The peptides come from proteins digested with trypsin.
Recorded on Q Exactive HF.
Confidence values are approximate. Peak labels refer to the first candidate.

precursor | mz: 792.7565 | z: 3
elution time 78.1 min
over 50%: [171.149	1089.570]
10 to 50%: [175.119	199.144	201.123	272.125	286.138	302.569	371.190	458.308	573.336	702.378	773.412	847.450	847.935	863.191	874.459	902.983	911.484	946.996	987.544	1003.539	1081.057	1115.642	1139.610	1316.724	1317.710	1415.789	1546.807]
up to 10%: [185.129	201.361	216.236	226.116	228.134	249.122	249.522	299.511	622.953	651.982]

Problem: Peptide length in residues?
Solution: Residue count: 22.

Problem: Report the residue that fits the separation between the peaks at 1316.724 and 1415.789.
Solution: A residue mass of 99.068, that of valine (V), matches the observed gap of 99.065.

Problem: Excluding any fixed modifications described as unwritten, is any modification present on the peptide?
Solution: No modification to report.

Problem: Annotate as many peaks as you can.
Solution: 171.149 a2, 1089.570 y20²⁺, 874.459 y8, 1316.724 y12, 199.144 b2, 987.544 y9, 773.412 y7, 847.450 y15²⁺, 946.996 y17²⁺, 1415.789 y13, 175.119 y1, 371.190 b4, 286.138 internal GDL, 1081.057 y20-NH3²⁺, 1546.807 y14, 272.125 internal VGD, 911.484 y16²⁺, 1115.642 y10, 458.308 y4, 1003.539 y18²⁺, 573.336 y5, 702.378 y6, 185.129 internal LA

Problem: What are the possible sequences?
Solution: VVGDLAQFMVSNKLTAEDVIAR (99%)

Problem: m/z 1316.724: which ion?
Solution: The ion y12 gives the peak at m/z 1316.724; it corresponds to the last 12 residues (SNKLTAEDVIAR), charge 1+.

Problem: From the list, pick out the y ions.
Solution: y1, y4, y5, y6, y7, y8, y9, y10, y12, y13, y14, y15, y16, y17, y18 and y20.

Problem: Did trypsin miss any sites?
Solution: missed=1; after K13.

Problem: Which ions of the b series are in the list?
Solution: b2 and b4.